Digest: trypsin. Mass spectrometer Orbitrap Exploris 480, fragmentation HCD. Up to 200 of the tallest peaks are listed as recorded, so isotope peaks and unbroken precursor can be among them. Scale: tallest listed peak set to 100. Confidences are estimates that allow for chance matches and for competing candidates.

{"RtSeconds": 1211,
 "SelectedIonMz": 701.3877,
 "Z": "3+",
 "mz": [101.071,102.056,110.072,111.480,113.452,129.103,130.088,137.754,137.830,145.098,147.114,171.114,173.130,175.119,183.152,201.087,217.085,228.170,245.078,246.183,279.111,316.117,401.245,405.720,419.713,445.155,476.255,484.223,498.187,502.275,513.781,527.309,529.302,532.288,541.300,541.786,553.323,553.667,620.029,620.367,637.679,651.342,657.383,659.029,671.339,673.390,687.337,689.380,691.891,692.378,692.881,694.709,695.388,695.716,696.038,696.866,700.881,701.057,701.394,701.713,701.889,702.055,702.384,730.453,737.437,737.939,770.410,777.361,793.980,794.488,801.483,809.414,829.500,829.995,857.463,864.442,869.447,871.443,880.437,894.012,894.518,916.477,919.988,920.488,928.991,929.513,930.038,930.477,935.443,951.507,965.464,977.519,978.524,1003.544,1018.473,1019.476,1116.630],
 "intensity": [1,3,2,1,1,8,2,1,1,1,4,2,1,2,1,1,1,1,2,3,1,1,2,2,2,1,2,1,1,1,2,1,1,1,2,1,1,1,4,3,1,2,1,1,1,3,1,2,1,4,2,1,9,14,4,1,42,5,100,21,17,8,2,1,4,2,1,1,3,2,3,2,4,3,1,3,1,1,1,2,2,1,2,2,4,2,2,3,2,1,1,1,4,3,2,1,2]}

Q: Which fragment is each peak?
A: 102.056 = a1, 129.103 = y1-H2O, 130.088 = y1-NH3, 147.114 = y1, 201.087 = int. AE, 217.085 = a2, 228.170 = y2-H2O, 245.078 = b2, 246.183 = y2, 316.117 = b3, 401.245 = y8(2+), 445.155 = b4, 498.187 = b5-H2O, 502.275 = y10(2+), 541.300 = b10-H2O(2+), 541.786 = b10-NH3(2+), 620.029 = y18(3+), 620.367 = y18(3+) isotope, 651.342 = b12(2+), 673.390 = y13(2+), 695.388 = precursor-H2O(3+), 695.716 = precursor-NH3(3+), 730.453 = y7, 737.437 = y14(2+), 737.939 = y14(2+) isotope, 793.980 = y15(2+), 794.488 = y15(2+) isotope, 801.483 = y8, 829.500 = y16(2+), 829.995 = y16(2+) isotope, 894.012 = y17(2+), 894.518 = y17(2+) isotope, 919.988 = b18-H2O(2+), 920.488 = b18-H2O(2+) isotope, 928.991 = b18(2+), 978.524 = b19(2+), 1003.544 = y10, 1116.630 = y11

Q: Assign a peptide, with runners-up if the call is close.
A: EDAEALKTKLSDAGAKVEVK
Certainty: 99%